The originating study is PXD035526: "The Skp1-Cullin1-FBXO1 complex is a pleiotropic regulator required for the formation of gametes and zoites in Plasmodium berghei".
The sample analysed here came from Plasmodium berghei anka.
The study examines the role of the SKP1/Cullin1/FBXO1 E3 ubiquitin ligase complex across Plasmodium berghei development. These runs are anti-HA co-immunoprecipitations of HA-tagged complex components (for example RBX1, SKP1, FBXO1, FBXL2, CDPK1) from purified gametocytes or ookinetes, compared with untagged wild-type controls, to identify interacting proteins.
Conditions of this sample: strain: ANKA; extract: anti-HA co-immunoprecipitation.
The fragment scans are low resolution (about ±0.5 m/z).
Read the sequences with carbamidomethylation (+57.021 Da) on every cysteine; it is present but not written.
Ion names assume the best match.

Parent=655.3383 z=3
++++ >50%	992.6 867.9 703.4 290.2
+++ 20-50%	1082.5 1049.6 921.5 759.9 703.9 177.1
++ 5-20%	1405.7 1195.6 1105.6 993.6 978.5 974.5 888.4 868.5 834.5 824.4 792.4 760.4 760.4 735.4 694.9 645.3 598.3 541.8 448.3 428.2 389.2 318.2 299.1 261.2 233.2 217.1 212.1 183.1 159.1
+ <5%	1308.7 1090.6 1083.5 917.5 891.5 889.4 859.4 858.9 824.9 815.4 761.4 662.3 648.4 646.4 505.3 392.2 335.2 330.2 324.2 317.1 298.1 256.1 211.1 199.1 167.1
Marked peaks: nothing assigned
Rank 1: unidentified
Measured neutral mass: 1962.993 Da